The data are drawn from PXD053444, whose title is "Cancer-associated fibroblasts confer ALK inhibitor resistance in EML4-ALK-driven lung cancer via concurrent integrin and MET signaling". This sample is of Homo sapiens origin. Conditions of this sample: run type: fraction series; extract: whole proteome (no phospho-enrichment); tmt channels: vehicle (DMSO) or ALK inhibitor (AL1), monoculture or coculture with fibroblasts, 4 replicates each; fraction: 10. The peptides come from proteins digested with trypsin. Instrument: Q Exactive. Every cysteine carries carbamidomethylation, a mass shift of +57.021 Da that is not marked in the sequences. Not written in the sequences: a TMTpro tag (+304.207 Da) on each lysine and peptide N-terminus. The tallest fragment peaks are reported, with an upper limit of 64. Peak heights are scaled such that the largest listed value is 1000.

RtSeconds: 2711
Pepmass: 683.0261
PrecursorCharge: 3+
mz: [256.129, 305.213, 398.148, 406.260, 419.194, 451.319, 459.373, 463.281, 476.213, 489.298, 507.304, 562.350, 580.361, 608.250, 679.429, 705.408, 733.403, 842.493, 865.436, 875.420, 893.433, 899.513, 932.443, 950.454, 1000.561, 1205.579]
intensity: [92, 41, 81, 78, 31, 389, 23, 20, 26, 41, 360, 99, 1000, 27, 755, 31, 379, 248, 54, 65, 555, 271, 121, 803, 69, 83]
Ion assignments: 451.319 y1, 580.361 y2, 679.429 y3, 842.493 y4, 899.513 y5, 1000.561 y6, 406.260 b1, 507.304 b2, 733.403 b4, 893.433 b5, 950.454 b6, 1205.579 b9, 562.350 y2-H2O, 489.298 b2-H2O, 875.420 b5-H2O, 932.443 b6-H2O, 705.408 a4, 865.436 a5, 256.129 GPT internal, 419.194 PTGY internal, 305.213 cleaved tag
Sequence: TTPECGPTGYVEK
ID confidence: 99%
Modified residues: only the fixed ones | Intensity explained: 97% | Bond coverage: 11 of 12 | Protein match: Protein JTB (JTB, O76095) | Location: 70-82 | Order not shown by the fragments: P3-E4